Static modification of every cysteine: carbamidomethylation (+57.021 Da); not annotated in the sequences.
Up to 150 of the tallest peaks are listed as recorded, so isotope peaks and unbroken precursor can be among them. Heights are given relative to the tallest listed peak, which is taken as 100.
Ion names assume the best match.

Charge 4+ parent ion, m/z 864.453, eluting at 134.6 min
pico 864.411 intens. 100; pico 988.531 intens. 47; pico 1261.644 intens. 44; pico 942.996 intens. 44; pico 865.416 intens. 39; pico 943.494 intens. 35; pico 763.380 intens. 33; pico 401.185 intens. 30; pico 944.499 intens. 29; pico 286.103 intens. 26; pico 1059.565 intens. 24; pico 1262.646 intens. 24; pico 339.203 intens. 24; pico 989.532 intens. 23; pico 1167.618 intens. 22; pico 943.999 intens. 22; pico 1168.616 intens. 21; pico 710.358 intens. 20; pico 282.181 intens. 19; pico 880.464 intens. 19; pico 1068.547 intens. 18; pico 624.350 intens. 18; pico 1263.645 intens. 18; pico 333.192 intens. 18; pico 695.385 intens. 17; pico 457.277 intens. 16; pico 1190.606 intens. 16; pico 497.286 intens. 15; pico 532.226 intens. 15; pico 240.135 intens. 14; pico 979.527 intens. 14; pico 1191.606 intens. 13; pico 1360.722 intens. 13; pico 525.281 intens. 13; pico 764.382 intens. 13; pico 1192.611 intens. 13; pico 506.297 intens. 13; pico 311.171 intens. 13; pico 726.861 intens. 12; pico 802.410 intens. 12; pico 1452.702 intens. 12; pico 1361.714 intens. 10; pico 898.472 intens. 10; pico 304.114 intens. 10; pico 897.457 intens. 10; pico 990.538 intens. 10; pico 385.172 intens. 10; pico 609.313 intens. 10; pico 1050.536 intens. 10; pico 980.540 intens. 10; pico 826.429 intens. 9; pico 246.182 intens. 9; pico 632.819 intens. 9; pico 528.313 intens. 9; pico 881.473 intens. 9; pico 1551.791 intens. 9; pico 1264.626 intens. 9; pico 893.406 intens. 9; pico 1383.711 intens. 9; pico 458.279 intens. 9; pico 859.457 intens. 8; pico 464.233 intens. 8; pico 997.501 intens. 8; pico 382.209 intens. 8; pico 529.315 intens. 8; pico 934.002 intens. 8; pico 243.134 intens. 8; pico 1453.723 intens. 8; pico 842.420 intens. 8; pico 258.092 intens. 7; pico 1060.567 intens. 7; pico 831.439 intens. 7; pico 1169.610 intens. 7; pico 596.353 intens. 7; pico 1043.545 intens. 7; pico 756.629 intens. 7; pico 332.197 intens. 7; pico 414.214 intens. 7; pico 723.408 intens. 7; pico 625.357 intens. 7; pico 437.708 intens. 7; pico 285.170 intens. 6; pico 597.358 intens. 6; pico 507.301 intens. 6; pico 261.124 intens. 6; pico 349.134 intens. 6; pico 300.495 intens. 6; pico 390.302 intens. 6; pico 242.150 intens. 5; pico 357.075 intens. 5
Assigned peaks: none made
Call: no peptide assigned
Observed mass: 3453.783 Da

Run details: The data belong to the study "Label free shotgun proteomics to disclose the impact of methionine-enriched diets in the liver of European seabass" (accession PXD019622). The sample was taken from Dicentrarchus labrax. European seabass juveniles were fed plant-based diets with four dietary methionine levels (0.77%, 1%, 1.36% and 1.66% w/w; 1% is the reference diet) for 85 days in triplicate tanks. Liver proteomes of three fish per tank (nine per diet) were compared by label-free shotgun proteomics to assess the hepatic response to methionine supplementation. Proteins were subjected to digestion with trypsin. Spectra were acquired on Q Exactive.